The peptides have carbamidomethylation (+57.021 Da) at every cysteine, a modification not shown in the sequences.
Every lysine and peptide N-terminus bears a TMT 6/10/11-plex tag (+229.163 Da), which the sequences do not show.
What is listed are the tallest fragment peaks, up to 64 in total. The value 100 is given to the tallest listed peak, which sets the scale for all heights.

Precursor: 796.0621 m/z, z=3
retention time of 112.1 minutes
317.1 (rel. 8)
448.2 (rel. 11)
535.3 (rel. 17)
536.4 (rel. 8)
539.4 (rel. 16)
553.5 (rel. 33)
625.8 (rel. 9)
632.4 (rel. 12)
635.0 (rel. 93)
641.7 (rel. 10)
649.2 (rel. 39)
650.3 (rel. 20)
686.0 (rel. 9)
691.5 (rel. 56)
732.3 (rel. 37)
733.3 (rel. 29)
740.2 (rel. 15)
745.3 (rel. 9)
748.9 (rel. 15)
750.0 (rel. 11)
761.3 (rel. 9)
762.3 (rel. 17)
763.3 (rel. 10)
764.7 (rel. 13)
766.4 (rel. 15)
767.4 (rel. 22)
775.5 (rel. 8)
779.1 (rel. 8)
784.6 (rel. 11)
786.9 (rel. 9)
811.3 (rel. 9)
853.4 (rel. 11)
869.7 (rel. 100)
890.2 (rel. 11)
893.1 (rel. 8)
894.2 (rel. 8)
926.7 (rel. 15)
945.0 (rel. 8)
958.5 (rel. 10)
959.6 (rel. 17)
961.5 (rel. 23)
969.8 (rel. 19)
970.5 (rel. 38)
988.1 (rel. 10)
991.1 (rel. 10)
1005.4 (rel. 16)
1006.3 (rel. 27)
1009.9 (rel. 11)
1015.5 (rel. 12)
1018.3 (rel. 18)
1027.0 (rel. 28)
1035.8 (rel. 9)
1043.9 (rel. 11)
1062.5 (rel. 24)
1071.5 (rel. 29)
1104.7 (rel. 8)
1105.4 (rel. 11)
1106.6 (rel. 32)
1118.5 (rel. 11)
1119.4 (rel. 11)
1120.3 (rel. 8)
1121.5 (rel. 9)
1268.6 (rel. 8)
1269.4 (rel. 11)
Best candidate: GATSWPEFYIDQLNSMAAR
Probability correct: 99%
Close rivals: nothing close
Mods: only the fixed ones
Backbone bonds with an ion: 12 of 18
From protein: Disheveled-associated activator of morphogenesis 1 (Daam1, Q8BPM0)
Species: Mus musculus
Neutral mass: 2385.164 Da
Ions assigned: {"y3": 317.1, "y4": 448.2, "y5": 535.3, "y5 M+1": 536.4, "b8^2": 553.5, "b9-18^2": 625.8, "b9^2": 635.0, "y11^2": 641.7, "y6": 649.2, "y6 M+1": 650.3, "b10^2": 691.5, "b5": 732.3, "y7-17": 745.3, "b11^2": 748.9, "y7": 762.3, "y7 M+1": 763.3, "b6-18": 811.3, "b13^2": 869.7, "y8": 890.2, "b14^2": 926.7, "b7": 958.5, "b15^2": 970.5, "y9": 1005.4, "b8": 1105.4, "b18^2": 1106.6, "y10": 1118.5, "b9": 1268.6}

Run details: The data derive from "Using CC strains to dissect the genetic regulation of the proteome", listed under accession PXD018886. Sample organism: Mus musculus. The digest was prepared with trypsin. Fragmentation: CID; instrument: Orbitrap Fusion Lumos. The fragment scans are low resolution (about ±0.5 m/z).